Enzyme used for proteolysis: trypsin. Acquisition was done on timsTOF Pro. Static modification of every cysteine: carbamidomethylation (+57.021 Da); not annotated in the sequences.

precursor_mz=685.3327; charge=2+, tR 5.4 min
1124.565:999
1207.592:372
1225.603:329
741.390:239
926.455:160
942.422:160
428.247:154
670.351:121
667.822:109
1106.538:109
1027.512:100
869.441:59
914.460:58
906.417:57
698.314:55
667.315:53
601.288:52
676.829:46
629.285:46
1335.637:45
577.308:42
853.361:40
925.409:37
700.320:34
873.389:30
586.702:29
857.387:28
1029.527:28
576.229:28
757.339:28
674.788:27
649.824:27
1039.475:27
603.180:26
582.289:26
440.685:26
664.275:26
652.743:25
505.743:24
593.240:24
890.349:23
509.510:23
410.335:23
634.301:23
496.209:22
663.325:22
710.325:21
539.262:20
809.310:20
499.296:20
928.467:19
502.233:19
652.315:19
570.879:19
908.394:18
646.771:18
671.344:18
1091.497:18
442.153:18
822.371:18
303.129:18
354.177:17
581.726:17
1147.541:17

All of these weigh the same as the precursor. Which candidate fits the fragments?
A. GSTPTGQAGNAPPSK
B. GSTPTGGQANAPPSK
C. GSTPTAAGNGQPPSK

A; GSTPTGQAGNAPPSK. Matched b and y ions: 13 for A, 10 for B and 8 for C.

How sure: high, 99%
Peak labels: y4 (428.247), y11-NH3^2+ (505.743), a7 (601.288), b7 (629.285), y7 (670.351), prec-NH3^2+ (676.829), b8 (700.320), y8 (741.390), b9 (757.339), y9 (869.441), b11-NH3 (925.409), y10 (926.455), b11 (942.422), y11 (1027.512), b12 (1039.475), y12-H2O (1106.538), y12 (1124.565), y13-H2O (1207.592), y13 (1225.603)